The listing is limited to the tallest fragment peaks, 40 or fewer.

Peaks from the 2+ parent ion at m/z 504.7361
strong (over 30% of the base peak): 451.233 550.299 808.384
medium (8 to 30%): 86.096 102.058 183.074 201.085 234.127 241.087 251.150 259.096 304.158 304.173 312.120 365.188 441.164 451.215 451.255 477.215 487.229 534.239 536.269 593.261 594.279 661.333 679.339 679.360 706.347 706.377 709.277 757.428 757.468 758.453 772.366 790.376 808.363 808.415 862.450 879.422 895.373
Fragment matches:
304.158 → y2 +ER
451.233 → y3 +F
550.299 → y4 +V
679.339 → y5 +E
808.384 → y6 +E
879.422 → y7 +A
201.085 → b2 +EA
661.333 → y5-H2O
790.376 → y6-H2O
183.074 → b2-H2O
312.120 → b3-H2O
441.164 → b4-H2O
Interpretation: EAEEVFER (0.99)
Modifications: none | Chemical formula: C43H65N11O17 | Monoisotopic mass: 1007.4560 Da | Share of listed intensity explained: 46% | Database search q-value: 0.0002 | Source protein: Telomeric repeat-binding factor 1 (TERF1, P54274) | Species: Homo sapiens

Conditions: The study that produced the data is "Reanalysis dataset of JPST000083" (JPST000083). The sample was sourced from Homo sapiens. The sample: strain: 414C2 induced pluripotent stem cell line; material: cells. The protein sample was treated with trypsin for digestion. Instrument | TripleTOF 5600.